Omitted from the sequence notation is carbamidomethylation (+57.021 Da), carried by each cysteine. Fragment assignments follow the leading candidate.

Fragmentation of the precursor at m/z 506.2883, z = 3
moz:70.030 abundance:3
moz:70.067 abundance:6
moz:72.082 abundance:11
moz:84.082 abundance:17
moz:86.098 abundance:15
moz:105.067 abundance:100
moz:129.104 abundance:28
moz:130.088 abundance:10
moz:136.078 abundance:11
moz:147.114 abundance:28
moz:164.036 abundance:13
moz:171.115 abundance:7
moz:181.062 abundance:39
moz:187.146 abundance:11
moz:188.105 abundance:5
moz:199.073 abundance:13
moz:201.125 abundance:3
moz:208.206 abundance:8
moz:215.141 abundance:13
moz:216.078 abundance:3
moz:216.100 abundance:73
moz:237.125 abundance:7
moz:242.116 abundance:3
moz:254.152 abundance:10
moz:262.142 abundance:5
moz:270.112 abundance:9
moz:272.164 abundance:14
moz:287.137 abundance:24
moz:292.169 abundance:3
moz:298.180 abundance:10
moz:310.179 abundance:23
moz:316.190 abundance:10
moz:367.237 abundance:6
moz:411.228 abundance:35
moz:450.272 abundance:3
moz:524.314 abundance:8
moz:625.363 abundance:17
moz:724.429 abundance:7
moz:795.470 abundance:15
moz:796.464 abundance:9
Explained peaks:
y1 +K: 147.114
y3^2 +II: 187.146
y7^2: 411.228
y9^2 +IL: 524.314
b1 +(ac)-K: 171.115
b5^2: 292.169
y1-H2O: 129.104
y1-NH3: 130.088
immonium K-NH3: 84.082
immonium L/I: 86.098
Sequence: (ac)-KNGQILN(deam)FEGIIK - possible; else (ac)-KN(deam)GQILNFEGIIK - possible; else (ac)-KNGQILNFEGIIK isolated at M+1 - unlikely
Measured neutral mass: 1515.843 Da

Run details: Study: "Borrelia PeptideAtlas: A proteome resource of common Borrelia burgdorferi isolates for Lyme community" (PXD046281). The analysed material came from Borreliella burgdorferi. Conditions of this sample: strain: B31; time: stationary phase; method: Q Exactive.